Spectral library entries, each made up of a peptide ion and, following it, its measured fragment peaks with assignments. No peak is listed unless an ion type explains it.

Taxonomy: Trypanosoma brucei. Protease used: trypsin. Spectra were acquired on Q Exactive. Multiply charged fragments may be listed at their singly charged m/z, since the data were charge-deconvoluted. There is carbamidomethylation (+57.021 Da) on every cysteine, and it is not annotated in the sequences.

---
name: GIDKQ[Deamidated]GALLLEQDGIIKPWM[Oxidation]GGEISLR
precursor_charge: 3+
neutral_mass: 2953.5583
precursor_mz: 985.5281
ions:
- [101.071, 9, "Imm-Q"]
- [143.118, 18, "a2"]
- [159.092, 14, "Imm-W"]
- [171.113, 12, "b2"]
- [175.120, 29, "y1"]
- [286.140, 8, "b3"]
- [488.320, 8, "y4"]
- [525.268, 8, "b5-H2O"]
- [543.281, 21, "b5"]
- [645.342, 13, "y11^2+"]
- [671.340, 8, "b7"]
- [731.403, 9, "y7"]
- [784.424, 12, "b8"]
- [897.509, 21, "b9"]
- [972.994, 9, "y17^2+"]
- [979.848, 8, "precursor-NH3^3+"]
- [1097.576, 86, "y10-CH4SO"]
- [1143.583, 9, "y10-H2O"]
- [1161.572, 100, "y10"]
- [1272.641, 10, "y11-NH3"]
- [1290.661, 13, "b24^2+"]
- [1402.743, 19, "y12"]
- [1572.848, 23, "y14"]
- [2058.049, 31, "y18"]
- [2171.144, 29, "y19"]
- [2284.214, 10, "y20"]
- [2412.308, 54, "y22"]
- [2541.330, 42, "y23"]
- [2954.566, 91, "precursor"]
Confidence: fairly confident